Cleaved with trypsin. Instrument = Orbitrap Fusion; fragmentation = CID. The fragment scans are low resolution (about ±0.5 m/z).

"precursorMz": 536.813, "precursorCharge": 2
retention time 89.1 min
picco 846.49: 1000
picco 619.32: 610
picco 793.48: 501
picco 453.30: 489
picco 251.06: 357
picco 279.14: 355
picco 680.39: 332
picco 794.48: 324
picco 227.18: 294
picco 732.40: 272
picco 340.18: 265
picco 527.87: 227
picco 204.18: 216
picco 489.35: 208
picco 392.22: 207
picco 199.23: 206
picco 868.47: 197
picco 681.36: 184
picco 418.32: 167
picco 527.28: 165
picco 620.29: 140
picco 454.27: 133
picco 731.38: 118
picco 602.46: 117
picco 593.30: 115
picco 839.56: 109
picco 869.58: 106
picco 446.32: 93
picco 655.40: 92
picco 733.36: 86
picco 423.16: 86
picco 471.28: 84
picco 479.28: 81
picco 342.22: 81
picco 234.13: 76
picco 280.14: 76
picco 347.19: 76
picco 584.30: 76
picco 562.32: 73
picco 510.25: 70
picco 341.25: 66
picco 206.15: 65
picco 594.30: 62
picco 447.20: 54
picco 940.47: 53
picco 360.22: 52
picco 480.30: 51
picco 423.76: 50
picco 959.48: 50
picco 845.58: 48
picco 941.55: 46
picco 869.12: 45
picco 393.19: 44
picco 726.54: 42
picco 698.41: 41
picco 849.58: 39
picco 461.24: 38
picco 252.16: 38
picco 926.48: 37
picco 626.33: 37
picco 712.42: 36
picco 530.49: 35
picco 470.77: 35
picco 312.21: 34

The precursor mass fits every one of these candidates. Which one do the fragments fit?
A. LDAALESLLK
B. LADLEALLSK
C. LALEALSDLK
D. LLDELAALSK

The answer is D, LLDELAALSK. How many b and y ions does each candidate match? 4 for A, 7 for B, 4 for C and 18 for D.

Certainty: very strong
Ion assignments:
mz,ion
199.23,a2
227.18,b2
234.13,y2
342.22,b3
347.19,y3
418.32,y4
423.76,y8^2
453.30,b4-H2O
454.27,b4-H2O isotope
471.28,b4
489.35,y5
527.87,parent-H2O^2
584.30,b5
602.46,y6
655.40,b6
698.41,a7
726.54,b7
731.38,y7
839.56,b8
846.49,y8
926.48,b9
959.48,y9